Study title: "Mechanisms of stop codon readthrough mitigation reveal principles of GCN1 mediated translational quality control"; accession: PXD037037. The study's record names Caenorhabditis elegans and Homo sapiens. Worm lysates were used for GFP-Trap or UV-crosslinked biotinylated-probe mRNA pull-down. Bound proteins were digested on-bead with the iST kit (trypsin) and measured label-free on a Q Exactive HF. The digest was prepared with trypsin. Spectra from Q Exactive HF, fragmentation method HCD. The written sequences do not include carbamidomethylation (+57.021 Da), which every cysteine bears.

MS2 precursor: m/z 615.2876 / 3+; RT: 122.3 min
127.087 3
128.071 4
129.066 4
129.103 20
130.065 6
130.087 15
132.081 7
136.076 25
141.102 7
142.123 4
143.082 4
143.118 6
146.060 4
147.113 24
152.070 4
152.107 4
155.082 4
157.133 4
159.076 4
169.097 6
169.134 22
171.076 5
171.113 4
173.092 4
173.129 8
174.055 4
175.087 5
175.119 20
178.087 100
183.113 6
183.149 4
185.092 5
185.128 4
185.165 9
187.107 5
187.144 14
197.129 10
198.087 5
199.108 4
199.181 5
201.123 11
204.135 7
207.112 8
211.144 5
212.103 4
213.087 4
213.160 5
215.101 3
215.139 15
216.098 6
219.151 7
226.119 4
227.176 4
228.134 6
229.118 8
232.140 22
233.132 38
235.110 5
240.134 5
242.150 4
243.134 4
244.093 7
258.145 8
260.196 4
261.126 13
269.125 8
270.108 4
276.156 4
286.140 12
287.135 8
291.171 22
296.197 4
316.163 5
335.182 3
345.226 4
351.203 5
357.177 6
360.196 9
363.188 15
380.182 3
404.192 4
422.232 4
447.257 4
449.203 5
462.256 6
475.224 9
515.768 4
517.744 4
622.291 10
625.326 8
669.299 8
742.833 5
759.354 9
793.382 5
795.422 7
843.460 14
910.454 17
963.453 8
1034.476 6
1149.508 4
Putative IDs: {"M(ox)IVFSTDAGFHFAGDGR": "confident"}
Mods: oxidation on M1 | Elemental formula: C82H118N22O25S | Precursor mass error: +2.7 ppm | Intensity explained: 22% | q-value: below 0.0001 | Species: Caenorhabditis elegans | Residues the ladder does not order: M1-I2, S5-T6, G9-F10, G14-D15
Fragment matches:
- y1, 175.119
- b2-CH4SO, 197.129
- y2, 232.140
- a2, 233.132
- int(DAG), 244.093
- b2, 261.126
- b3-CH4SO, 296.197
- b3, 360.196
- y7^2, 380.182
- y4, 404.192
- y5, 475.224
- y10^2, 517.744
- y6, 622.291
- y13^2, 669.299
- y14^2, 742.833
- y7, 759.354
- y9, 963.453
- y10, 1034.476
- y11, 1149.508